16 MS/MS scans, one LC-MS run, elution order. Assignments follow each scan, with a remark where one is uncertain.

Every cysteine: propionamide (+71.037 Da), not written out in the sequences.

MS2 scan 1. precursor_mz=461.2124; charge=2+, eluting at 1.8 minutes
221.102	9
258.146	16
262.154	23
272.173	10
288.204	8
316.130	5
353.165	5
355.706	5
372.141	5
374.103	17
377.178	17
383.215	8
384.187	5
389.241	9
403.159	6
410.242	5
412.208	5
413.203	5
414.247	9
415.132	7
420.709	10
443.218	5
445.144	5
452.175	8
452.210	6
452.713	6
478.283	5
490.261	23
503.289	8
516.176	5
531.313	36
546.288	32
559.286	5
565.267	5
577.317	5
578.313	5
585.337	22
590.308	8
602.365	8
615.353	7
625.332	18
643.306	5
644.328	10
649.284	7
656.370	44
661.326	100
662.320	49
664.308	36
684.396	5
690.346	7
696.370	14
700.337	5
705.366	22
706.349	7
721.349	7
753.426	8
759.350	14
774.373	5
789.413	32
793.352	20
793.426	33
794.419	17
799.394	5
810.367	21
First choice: QECLDSR, probability 90%
Monoisotopic mass: 920.4022 Da
Cleavages seen: 5 of 6
Annotation: 262.154 [y2], 377.178 [y3], 490.261 [y4], 664.308 [y5], 793.352 [y6], 415.132 [b3-NH3]

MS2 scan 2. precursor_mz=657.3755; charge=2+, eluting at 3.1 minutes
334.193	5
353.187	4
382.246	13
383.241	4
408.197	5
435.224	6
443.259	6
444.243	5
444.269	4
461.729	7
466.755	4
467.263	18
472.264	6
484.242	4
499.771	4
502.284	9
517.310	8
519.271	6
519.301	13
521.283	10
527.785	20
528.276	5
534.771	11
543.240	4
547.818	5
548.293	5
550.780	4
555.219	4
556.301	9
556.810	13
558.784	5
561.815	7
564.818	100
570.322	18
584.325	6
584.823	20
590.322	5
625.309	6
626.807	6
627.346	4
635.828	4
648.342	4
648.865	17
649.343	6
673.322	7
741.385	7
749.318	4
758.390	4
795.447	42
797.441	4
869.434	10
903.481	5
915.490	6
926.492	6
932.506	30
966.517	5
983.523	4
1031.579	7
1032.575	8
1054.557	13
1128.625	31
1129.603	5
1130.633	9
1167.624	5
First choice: no confident match

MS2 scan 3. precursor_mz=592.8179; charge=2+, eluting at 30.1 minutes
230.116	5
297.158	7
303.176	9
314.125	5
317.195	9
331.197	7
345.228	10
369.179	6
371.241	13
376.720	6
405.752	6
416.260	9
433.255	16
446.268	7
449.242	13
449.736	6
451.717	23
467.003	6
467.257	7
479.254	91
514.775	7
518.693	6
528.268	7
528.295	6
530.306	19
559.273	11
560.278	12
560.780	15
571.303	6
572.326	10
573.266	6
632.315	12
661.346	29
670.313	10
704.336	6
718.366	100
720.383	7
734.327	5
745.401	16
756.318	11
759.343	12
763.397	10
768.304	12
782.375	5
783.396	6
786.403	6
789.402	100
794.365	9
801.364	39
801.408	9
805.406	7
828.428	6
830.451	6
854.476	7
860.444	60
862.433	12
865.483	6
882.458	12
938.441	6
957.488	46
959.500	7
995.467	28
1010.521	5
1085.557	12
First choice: none found

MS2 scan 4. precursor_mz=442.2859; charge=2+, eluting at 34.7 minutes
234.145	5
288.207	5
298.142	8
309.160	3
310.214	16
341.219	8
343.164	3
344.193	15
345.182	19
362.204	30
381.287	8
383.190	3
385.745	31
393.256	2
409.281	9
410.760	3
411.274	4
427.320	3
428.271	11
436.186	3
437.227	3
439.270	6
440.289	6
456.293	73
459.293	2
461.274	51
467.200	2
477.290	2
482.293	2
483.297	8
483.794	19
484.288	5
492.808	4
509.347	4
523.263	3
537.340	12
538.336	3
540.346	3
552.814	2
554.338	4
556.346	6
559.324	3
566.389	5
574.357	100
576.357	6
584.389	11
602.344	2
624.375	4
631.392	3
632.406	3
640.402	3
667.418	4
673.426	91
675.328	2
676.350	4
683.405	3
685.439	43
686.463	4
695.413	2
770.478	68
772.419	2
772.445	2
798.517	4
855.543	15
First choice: IPVLVQSK, probability 95%
Monoisotopic mass: 882.5539 Da
Cleavages seen: 6 of 7
Annotation: 234.145 [y2], 362.204 [y3], 461.274 [y4], 574.357 [y5], 673.426 [y6], 770.478 [y7], 385.745 [y7++], 310.214 [b3], 344.193 [y3-H2O], 556.346 [y5-H2O], 341.219 [int(LVQ)], 409.281 [int(PVLV)], 440.289 [int(VLVQ)], 537.340 [int(PVLVQ)], 624.375 [int(PVLVQS)]

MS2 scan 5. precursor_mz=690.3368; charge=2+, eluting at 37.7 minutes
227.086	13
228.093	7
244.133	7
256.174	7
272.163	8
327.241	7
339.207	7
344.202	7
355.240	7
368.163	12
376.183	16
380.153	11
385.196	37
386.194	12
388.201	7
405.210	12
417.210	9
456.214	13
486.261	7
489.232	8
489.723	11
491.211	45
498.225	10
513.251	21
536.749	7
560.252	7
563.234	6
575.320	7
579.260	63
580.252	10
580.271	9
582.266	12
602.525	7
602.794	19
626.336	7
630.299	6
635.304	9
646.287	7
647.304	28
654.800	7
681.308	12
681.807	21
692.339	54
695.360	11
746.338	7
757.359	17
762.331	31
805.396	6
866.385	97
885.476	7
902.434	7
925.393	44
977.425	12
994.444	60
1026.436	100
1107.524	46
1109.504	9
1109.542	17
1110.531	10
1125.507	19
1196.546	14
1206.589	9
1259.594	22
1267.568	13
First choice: none found

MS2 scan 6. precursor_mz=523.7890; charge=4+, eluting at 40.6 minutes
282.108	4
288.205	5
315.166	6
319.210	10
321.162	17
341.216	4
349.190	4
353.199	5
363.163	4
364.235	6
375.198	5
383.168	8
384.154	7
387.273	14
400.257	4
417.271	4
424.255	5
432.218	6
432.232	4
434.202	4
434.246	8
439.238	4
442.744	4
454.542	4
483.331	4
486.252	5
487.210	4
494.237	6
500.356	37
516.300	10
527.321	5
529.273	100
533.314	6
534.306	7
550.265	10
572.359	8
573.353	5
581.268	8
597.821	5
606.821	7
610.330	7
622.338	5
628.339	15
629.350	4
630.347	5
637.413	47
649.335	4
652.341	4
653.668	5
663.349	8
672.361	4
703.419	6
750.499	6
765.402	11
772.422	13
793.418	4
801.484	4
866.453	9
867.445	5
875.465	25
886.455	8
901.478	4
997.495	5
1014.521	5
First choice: no peptide assigned

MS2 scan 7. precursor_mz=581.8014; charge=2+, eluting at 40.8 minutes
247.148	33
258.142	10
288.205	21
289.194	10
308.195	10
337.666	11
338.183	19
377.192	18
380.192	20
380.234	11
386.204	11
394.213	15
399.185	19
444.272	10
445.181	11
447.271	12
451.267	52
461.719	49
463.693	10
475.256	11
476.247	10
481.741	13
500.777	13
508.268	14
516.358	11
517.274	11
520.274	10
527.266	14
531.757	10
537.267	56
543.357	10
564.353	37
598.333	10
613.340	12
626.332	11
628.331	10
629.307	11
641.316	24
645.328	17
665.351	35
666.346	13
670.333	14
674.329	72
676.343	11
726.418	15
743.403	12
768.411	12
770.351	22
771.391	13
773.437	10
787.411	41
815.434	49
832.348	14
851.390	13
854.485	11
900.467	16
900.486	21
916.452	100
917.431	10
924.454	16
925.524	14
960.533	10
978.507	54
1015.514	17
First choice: FVEIHFNEK, probability 80%; or anything else, probability 20%
Annotation: 537.267 [y4], 674.329 [y5], 337.666 [y5++], 787.411 [y6], 394.213 [y6++], 916.452 [y7], 1015.514 [y8], 508.268 [y8++], 247.148 [b2], 626.332 [b5], 258.142 [y2-H2O], 598.333 [a5], 380.192 [int(EIH)], 527.266 [int(EIHF)]

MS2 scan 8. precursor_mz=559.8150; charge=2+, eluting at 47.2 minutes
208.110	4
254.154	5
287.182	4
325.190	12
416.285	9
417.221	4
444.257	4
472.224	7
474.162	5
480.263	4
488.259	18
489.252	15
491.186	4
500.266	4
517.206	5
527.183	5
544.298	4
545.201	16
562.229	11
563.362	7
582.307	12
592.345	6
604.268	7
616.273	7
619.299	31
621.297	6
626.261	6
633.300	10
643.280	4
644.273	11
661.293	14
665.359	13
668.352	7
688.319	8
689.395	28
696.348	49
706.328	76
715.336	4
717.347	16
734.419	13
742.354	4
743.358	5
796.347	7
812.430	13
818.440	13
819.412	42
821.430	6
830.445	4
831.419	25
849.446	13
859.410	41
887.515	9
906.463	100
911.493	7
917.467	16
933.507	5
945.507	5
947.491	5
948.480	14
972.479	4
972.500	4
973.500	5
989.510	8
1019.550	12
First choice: VIGDGNFAVVK, probability 95%
Monoisotopic mass: 1117.6132 Da
Cleavages seen: 7 of 10
Annotation: 416.285 [y4], 563.362 [y5], 734.419 [y7], 849.446 [y8], 906.463 [y9], 1019.550 [y10], 972.500 [b10], 973.500 [b10 isotope]

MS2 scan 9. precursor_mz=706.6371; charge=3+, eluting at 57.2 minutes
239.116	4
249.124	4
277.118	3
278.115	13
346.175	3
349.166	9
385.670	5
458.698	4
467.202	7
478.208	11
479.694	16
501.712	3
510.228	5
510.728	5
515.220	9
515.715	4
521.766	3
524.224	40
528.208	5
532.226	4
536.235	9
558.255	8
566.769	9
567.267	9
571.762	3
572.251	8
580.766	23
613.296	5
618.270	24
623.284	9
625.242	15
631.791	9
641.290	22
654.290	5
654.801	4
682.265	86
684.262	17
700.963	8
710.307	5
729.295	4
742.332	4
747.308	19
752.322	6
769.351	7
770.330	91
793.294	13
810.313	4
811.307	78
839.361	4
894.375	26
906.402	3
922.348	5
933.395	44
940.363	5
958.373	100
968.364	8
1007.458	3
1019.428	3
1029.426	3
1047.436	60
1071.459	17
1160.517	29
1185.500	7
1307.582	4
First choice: no reliable match

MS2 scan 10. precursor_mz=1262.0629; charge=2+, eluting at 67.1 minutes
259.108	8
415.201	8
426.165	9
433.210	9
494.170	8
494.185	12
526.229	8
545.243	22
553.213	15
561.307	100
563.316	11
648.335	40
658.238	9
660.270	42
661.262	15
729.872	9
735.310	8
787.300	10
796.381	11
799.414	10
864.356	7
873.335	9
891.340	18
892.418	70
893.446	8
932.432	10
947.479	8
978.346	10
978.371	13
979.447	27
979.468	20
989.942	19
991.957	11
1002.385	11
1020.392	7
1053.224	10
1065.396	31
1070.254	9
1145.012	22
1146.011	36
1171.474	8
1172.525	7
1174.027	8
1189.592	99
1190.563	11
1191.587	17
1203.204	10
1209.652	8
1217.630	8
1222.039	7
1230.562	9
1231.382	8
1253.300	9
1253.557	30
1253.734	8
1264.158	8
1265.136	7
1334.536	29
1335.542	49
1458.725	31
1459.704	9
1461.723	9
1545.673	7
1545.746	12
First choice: no reliable match

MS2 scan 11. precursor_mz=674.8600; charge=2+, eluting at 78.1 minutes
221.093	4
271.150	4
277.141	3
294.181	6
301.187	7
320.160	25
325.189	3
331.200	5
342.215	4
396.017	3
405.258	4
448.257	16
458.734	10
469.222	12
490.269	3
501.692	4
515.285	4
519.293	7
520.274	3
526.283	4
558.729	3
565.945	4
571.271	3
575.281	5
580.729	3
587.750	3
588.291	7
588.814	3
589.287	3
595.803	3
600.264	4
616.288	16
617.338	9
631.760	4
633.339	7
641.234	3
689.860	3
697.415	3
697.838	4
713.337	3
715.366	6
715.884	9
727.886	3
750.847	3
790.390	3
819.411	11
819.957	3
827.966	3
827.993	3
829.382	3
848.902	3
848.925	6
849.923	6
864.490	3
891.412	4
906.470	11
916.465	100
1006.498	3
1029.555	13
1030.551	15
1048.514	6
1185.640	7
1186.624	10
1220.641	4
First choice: unidentified

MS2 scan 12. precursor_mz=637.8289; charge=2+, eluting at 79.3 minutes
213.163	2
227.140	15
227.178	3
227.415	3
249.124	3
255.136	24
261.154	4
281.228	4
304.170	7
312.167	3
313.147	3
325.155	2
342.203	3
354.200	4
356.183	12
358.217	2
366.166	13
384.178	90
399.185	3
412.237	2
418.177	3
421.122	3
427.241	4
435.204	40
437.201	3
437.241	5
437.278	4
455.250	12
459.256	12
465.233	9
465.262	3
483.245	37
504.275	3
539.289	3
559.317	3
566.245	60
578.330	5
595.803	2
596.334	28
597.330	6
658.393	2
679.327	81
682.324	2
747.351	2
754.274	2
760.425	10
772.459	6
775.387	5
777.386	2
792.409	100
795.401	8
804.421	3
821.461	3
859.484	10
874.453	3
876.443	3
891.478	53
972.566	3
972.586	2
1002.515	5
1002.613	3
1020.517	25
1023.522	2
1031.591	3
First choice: unassigned

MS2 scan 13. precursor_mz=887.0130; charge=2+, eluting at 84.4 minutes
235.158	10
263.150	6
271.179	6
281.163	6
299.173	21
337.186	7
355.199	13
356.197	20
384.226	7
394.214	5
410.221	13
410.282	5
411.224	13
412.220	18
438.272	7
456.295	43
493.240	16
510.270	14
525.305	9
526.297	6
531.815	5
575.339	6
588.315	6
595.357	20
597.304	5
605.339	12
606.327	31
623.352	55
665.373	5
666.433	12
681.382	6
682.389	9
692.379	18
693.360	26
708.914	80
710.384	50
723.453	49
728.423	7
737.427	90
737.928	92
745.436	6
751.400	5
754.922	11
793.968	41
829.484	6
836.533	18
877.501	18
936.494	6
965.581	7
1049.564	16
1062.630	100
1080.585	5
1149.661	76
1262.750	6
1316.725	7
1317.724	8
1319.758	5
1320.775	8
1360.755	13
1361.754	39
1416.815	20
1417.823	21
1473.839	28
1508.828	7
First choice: unknown

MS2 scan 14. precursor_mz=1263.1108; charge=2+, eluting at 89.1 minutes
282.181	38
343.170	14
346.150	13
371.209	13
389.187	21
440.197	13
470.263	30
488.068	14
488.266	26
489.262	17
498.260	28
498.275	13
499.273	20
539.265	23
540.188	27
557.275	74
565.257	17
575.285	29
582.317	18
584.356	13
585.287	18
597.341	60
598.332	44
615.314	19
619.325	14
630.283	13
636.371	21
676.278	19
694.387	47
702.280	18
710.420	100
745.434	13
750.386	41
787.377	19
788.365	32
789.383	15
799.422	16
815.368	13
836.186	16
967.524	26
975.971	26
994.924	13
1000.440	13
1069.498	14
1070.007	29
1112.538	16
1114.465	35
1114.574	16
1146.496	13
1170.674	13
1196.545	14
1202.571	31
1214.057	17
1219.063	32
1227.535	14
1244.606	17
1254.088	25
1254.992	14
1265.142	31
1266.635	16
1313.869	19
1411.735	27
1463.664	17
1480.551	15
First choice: no confident match

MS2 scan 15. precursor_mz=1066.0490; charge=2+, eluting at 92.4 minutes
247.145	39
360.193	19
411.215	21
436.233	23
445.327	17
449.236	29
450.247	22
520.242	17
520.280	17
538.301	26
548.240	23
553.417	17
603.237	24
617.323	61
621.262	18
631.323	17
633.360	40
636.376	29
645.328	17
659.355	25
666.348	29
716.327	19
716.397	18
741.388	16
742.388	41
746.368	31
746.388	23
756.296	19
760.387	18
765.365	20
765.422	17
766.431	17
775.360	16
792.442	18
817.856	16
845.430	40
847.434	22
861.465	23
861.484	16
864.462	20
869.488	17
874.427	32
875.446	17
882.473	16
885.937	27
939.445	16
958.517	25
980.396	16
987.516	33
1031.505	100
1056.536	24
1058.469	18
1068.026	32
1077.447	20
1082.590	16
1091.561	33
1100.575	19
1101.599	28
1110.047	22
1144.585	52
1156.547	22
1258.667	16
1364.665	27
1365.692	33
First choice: DFDGLVQVIIPQDESAASVK, probability 35%; or anything else, probability 65%
Annotation: 1031.505 [y10], 1144.585 [y11], 792.442 [y15++], 548.240 [b5], 775.360 [b7], 874.427 [b8], 987.516 [b9], 1082.590 [b10-H2O], 520.242 [a5]
Probably mixed in: VFLIYEGYEGLVEGGENIK [z=2] - 247.145 [b2], 617.323 [y6], 636.376 [b5], 746.368 [y7], 765.422 [b6], 958.517 [y9], 1364.665 [y13]

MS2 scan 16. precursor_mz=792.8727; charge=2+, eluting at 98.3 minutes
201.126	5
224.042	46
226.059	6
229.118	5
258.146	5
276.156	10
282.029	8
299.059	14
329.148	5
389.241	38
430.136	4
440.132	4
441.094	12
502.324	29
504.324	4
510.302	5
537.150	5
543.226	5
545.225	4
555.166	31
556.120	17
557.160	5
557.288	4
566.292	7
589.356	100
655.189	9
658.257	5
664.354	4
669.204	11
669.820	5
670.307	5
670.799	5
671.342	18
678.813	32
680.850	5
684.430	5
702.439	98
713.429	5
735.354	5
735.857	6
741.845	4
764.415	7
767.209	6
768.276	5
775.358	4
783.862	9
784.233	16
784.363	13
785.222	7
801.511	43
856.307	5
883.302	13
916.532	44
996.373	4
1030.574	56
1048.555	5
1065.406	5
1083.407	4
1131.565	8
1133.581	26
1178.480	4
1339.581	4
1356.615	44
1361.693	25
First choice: none found

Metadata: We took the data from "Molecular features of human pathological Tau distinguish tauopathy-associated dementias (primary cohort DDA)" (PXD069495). Material from Homo sapiens was analysed. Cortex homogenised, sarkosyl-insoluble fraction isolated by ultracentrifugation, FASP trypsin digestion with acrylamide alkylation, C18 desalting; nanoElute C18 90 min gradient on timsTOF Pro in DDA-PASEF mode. Recorded for this sample: material: cerebral cortex; clinical group: chronic traumatic encephalopathy; extract: sarkosyl-insoluble fraction. The digesting enzyme was trypsin. MS/MS acquired on timsTOF Pro.